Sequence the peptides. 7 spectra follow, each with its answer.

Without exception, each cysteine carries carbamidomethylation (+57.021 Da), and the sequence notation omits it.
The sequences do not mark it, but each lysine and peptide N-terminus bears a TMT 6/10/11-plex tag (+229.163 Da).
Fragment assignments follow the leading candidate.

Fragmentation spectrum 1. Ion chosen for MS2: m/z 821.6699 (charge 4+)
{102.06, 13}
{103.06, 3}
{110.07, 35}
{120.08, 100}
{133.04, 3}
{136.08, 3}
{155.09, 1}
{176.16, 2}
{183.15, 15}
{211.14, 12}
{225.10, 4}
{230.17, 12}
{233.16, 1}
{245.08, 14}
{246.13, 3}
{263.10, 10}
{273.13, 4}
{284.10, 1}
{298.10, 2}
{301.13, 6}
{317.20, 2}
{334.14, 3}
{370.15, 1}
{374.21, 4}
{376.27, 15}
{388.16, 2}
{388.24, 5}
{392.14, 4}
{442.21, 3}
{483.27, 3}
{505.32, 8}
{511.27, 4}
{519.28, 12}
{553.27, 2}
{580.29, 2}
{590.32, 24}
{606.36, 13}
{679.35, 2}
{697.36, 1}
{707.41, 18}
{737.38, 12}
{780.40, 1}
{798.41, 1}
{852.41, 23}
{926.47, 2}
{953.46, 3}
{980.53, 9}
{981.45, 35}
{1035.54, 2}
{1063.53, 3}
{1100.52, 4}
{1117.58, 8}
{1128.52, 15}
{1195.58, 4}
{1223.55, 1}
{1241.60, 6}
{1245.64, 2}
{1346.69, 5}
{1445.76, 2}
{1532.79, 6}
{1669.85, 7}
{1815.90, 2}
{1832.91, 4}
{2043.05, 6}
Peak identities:
m/z 376.27: y1 +K
m/z 505.32: y2 +E
m/z 606.36: y3 +T
m/z 707.41: y4 +T
m/z 980.53: y6 +CL
m/z 1117.58: y7 +H
m/z 1245.64: y8 +Q
m/z 1346.69: y9 +T
m/z 1445.76: y10 +V
m/z 1532.79: y11 +S
m/z 1669.85: y12 +H
m/z 1832.91: y13 +Y
m/z 2043.05: y15 +PI
m/z 317.20: b1 +S
m/z 388.24: b2 +A
m/z 519.28: b3 +M
m/z 590.32: b4 +A
m/z 737.38: b5 +F
m/z 852.41: b6 +D
m/z 981.45: b7 +E
m/z 1128.52: b8 +F
m/z 1241.60: b9 +L
m/z 953.46: a7
m/z 1100.52: a8
m/z 183.15: int. LP-CO
m/z 211.14: int. LP
m/z 225.10: int. HS
m/z 245.08: int. DE
m/z 263.10: int. FD
m/z 273.13: int. YH-CO
m/z 298.10: int. HC
m/z 301.13: int. YH
m/z 334.14: int. AFD
m/z 370.15: int. YHS-H2O
m/z 374.21: int. PIY
m/z 388.16: int. YHS
m/z 392.14: int. FDE
m/z 511.27: int. PIYH
m/z 697.36: int. PIYHSV
m/z 102.06: immonium E
m/z 110.07: immonium H
m/z 120.08: immonium F
m/z 133.04: immonium C(cam)
m/z 136.08: immonium Y
m/z 230.17: intact tag
First choice: SAMAFDEFLPIYHSVTQHCLTTEK
Estimated confidence: 99%
Not ruled out: none

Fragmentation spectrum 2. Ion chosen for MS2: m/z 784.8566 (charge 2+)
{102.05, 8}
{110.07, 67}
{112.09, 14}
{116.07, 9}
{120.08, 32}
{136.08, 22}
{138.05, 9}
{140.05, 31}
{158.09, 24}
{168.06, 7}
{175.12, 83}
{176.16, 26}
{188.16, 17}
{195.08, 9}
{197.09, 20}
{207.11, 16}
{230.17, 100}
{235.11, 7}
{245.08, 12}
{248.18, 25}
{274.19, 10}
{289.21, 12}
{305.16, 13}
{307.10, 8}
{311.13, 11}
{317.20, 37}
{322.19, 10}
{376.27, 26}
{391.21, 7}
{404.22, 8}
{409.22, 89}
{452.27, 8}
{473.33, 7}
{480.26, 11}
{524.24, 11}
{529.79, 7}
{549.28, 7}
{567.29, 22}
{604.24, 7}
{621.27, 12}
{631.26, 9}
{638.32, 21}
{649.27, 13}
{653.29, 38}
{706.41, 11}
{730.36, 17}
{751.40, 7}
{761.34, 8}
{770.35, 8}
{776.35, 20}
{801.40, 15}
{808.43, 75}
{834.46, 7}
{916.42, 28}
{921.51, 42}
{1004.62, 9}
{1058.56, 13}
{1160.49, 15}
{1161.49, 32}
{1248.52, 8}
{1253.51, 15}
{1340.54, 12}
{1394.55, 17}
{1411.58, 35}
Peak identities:
m/z 175.12: y1 +R
m/z 322.19: y2 +F
m/z 409.22: y3 +S
m/z 524.24: y4 +D
m/z 653.29: y5 +E
m/z 317.20: b1 +S
m/z 480.26: b2 +Y
m/z 567.29: b3 +S
m/z 730.36: b4 +Y
m/z 801.40: b5 +A
m/z 916.42: b6 +D
m/z 1160.49: b8 +ED
m/z 158.09: y1-NH3
m/z 305.16: y2-NH3
m/z 391.21: y3-H2O
m/z 549.28: b3-H2O
m/z 289.21: a1
m/z 452.27: a2
m/z 776.35: parent-NH3^2
m/z 102.05: immonium E
m/z 112.09: immonium R-NH3
m/z 120.08: immonium F
m/z 136.08: immonium Y
m/z 230.17: intact tag
First choice: SYSYADEDSFR
Estimated confidence: 99%
Not ruled out: none

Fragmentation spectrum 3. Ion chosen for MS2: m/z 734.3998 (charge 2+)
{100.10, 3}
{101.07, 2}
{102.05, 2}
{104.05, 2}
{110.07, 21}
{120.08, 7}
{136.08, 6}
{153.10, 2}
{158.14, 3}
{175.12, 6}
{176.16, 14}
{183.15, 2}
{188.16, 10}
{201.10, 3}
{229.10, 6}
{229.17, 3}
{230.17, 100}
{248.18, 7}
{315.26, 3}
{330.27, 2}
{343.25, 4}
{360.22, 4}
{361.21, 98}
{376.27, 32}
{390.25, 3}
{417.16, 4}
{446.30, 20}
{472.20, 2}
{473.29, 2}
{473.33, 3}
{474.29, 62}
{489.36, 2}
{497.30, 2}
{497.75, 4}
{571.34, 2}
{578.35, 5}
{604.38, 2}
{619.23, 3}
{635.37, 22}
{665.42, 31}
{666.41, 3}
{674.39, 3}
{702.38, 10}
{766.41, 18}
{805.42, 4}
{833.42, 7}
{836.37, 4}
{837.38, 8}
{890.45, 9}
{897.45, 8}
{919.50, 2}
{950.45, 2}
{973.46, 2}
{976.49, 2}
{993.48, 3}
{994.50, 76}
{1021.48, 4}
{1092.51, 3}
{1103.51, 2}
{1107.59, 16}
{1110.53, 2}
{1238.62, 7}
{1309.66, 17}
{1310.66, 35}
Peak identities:
m/z 376.27: y1 +K
m/z 578.35: y3 +MA
m/z 635.37: y4 +G
m/z 766.41: y5 +M
m/z 897.45: y6 +M
m/z 994.50: y7 +P
m/z 497.75: y7^2
m/z 1107.59: y8 +L
m/z 361.21: b1 +M
m/z 474.29: b2 +L
m/z 571.34: b3 +P
m/z 702.38: b4 +M
m/z 833.42: b5 +M
m/z 890.45: b6 +G
m/z 1021.48: b7 +M
m/z 1092.51: b8 +A
m/z 446.30: a2
m/z 674.39: a4
m/z 805.42: a5
m/z 993.48: a7
m/z 201.10: int. PM-CO
m/z 229.10: int. PM
m/z 417.16: int. PMMG
m/z 619.23: int. PMMGMA
m/z 104.05: immonium M
m/z 230.17: intact tag
First choice: MLPMMGMAK
Estimated confidence: 99%
Not ruled out: none

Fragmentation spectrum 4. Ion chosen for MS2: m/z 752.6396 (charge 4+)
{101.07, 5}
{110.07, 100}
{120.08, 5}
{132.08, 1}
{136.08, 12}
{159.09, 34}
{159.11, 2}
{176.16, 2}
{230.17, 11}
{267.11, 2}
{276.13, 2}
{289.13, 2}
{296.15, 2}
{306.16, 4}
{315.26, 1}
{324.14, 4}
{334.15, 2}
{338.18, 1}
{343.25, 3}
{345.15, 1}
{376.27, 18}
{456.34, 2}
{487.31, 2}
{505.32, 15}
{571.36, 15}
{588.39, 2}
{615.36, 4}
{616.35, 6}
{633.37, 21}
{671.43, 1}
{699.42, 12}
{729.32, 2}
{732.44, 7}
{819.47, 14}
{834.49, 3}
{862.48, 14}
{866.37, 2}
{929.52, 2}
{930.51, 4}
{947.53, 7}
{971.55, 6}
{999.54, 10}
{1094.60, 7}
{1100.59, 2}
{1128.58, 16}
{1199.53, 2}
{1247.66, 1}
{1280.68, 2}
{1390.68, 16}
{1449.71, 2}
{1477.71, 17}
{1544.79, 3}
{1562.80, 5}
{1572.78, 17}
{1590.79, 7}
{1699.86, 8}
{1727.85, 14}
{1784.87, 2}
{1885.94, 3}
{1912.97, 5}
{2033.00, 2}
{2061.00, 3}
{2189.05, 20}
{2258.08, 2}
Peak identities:
m/z 376.27: y1 +K
m/z 505.32: y2 +E
m/z 633.37: y3 +Q
m/z 732.44: y4 +V
m/z 819.47: y5 +S
m/z 947.53: y6 +Q
m/z 1094.60: y7 +F
m/z 1280.68: y8 +W
m/z 343.25: b1 +L
m/z 456.34: b2 +L
m/z 571.36: b3 +D
m/z 699.42: b4 +Q
m/z 862.48: b5 +Y
m/z 999.54: b6 +H
m/z 1128.58: b7 +E
m/z 1390.68: b9 +FD
m/z 1477.71: b10 +S
m/z 1590.79: b11 +L
m/z 1727.85: b12 +H
m/z 2061.00: b14 +WF
m/z 2189.05: b15 +Q
m/z 487.31: y2-H2O
m/z 615.36: y3-H2O
m/z 616.35: y3-NH3
m/z 929.52: y6-H2O
m/z 930.51: y6-NH3
m/z 1572.78: b11-H2O
m/z 2258.08: b16-H2O
m/z 315.26: a1
m/z 671.43: a4
m/z 834.49: a5
m/z 971.55: a6
m/z 1100.59: a7
m/z 1449.71: a10
m/z 1562.80: a11
m/z 1699.86: a12
m/z 2033.00: a14
m/z 267.11: int. HE
m/z 276.13: int. FQ
m/z 296.15: int. HW-CO
m/z 306.16: int. WF-CO
m/z 324.14: int. HW
m/z 334.15: int. WF
m/z 338.18: int. SLH
m/z 101.07: immonium Q
m/z 110.07: immonium H
m/z 120.08: immonium F
m/z 136.08: immonium Y
m/z 159.09: immonium W
m/z 230.17: intact tag
First choice: LLDQYHEFDSLHWFQSVQEK
Estimated confidence: 99%
Not ruled out: none

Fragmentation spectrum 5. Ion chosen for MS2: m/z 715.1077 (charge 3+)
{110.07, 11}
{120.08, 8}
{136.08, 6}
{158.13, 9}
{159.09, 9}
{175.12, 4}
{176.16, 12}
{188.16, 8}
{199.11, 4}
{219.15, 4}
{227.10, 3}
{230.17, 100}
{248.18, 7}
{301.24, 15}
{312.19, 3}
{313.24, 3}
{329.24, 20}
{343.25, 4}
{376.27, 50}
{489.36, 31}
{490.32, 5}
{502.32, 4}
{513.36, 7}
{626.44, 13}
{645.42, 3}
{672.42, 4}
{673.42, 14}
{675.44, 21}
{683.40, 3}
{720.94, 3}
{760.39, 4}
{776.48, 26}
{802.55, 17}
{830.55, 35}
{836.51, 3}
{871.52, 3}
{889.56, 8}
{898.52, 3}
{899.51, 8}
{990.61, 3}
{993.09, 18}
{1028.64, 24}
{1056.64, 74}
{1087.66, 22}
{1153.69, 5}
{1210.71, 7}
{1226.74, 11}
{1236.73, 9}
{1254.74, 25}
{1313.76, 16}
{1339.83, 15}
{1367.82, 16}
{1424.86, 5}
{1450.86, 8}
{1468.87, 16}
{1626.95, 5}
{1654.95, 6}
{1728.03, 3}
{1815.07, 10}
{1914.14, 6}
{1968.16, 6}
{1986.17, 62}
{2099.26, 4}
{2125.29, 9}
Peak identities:
m/z 376.27: y1 +K
m/z 489.36: y2 +L
m/z 675.44: y3 +W
m/z 776.48: y4 +T
m/z 889.56: y5 +I
m/z 990.61: y6 +T
m/z 1087.66: y7 +P
m/z 1313.76: y9 +PE
m/z 1728.03: y11 +GK
m/z 1815.07: y12 +S
m/z 329.24: b1 +V
m/z 830.55: b4 +SGK
m/z 1056.64: b6 +PE
m/z 1153.69: b7 +P
m/z 1254.74: b8 +T
m/z 1367.82: b9 +I
m/z 1468.87: b10 +T
m/z 1654.95: b11 +W
m/z 1236.73: b8-H2O
m/z 1450.86: b10-H2O
m/z 301.24: a1
m/z 802.55: a4
m/z 1028.64: a6
m/z 1226.74: a8
m/z 1339.83: a9
m/z 1626.95: a11
m/z 199.11: int. PT
m/z 227.10: int. PE
m/z 312.19: int. PTI
m/z 502.32: int. SGK
m/z 159.09: immonium W
m/z 230.17: intact tag
First choice: VSGKPEPTITWLK
Estimated confidence: 99%
Not ruled out: none

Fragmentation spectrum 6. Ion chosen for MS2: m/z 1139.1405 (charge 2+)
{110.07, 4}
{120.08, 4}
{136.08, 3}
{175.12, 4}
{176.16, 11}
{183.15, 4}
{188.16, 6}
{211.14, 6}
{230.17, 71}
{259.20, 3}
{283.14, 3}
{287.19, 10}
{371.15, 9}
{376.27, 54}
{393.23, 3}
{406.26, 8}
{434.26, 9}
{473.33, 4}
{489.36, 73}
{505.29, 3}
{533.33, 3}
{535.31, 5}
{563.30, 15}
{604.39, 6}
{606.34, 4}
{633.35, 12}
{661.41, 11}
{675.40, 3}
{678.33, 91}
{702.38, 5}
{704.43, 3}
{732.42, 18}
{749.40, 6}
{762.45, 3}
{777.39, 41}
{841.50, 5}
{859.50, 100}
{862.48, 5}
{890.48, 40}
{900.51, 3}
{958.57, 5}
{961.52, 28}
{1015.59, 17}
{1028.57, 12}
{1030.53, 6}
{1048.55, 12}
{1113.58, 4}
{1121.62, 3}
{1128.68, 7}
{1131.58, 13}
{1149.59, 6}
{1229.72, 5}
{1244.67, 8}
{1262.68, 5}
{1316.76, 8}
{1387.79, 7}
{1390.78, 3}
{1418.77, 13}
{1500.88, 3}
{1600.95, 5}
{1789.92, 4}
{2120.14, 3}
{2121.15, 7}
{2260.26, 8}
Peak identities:
m/z 376.27: y1 +K
m/z 489.36: y2 +I
m/z 604.39: y3 +D
m/z 661.41: y4 +G
m/z 762.45: y5 +T
m/z 859.50: y6 +P
m/z 958.57: y7 +V
m/z 1015.59: y8 +G
m/z 1128.68: y9 +L
m/z 1229.72: y10 +T
m/z 1316.76: y11 +S
m/z 1387.79: y12 +A
m/z 1500.88: y13 +L
m/z 287.19: b1 +G
m/z 434.26: b2 +F
m/z 563.30: b3 +E
m/z 678.33: b4 +D
m/z 777.39: b5 +V
m/z 890.48: b6 +L
m/z 961.52: b7 +A
m/z 1048.55: b8 +S
m/z 1149.59: b9 +T
m/z 1262.68: b10 +L
m/z 1418.77: b12 +GV
m/z 841.50: y6-H2O
m/z 1030.53: b8-H2O
m/z 1131.58: b9-H2O
m/z 1244.67: b10-H2O
m/z 259.20: a1
m/z 406.26: a2
m/z 535.31: a3
m/z 749.40: a5
m/z 862.48: a6
m/z 1390.78: a12
m/z 371.15: int. PTGD
m/z 120.08: immonium F
m/z 230.17: intact tag
First choice: GFEDVLASTLGVPTGDIK
Estimated confidence: 99%
Not ruled out: none

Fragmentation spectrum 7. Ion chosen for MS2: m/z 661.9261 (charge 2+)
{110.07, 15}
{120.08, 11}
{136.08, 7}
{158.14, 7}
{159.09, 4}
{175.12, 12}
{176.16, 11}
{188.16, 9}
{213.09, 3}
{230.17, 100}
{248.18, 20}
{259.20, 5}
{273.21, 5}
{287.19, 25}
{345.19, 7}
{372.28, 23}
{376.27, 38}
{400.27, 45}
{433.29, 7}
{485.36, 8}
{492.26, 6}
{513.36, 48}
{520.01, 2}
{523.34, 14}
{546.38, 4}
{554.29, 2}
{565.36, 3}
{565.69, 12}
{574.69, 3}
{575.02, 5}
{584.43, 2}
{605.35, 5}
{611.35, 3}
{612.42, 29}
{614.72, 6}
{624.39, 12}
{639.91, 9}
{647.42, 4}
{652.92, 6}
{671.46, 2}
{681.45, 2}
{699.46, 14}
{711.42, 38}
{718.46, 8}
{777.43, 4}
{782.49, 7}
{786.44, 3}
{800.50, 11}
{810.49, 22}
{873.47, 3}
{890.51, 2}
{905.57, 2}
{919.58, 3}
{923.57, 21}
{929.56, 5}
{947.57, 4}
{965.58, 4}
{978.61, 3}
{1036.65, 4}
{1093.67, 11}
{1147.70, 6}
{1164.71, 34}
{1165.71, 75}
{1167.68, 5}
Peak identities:
m/z 376.27: y1 +K
m/z 523.34: y2 +F
m/z 624.39: y3 +T
m/z 711.42: y4 +S
m/z 810.49: y5 +V
m/z 923.57: y6 +L
m/z 1036.65: y7 +I
m/z 287.19: b1 +G
m/z 400.27: b2 +I
m/z 513.36: b3 +L
m/z 612.42: b4 +V
m/z 699.46: b5 +S
m/z 800.50: b6 +T
m/z 947.57: b7 +F
m/z 905.57: y6-H2O
m/z 681.45: b5-H2O
m/z 782.49: b6-H2O
m/z 929.56: b7-H2O
m/z 259.20: a1
m/z 372.28: a2
m/z 485.36: a3
m/z 584.43: a4
m/z 671.46: a5
m/z 919.58: a7
m/z 652.92: parent-H2O^2
m/z 120.08: immonium F
m/z 230.17: intact tag
First choice: GILVSTFK
Estimated confidence: 99%
Not ruled out: none

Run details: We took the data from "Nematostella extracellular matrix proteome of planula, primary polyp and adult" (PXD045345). The material is from Nematostella vectensis. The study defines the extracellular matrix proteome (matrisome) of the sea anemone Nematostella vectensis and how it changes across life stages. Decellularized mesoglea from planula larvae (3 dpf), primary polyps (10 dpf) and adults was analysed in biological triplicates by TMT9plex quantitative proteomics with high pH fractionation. Digested with trypsin. The data come from Q Exactive.